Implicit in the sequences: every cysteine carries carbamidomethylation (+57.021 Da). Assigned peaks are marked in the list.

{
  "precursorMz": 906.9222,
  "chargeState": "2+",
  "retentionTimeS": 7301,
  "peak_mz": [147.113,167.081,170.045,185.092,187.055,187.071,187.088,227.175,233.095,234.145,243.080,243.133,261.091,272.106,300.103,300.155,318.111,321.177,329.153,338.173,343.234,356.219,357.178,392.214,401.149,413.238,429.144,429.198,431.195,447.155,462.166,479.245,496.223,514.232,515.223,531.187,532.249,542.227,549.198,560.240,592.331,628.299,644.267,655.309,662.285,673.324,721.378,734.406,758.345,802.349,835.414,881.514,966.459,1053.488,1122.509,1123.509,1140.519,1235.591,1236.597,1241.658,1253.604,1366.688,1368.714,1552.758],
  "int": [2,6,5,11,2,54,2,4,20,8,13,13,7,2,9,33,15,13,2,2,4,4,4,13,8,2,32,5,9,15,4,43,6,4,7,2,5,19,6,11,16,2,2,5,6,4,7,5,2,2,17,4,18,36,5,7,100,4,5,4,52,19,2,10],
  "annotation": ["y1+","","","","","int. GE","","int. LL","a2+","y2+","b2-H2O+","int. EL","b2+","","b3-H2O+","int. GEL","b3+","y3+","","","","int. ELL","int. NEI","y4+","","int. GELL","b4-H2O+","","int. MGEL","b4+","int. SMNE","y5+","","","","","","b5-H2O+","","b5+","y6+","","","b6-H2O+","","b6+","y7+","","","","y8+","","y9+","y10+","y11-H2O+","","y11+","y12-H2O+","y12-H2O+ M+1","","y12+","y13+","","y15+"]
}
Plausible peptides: {"EMGELLSSMNEISASSK": 0.99}
Modified residues: none | Molecular formula: C73H125N19O30S2 | Monoisotopic mass: 1811.8281 Da | Error: +1.0 ppm | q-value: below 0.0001 | Order not fixed by the main ion series: E1-M2

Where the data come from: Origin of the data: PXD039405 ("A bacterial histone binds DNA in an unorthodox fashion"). Sample details: organism: Bdellovibrio bacteriovorus; material: cells; extract: whole cell extract; method: Q Exactive, HCD, 120 min gradient. Proteins were digested with trypsin. These are HCD spectra.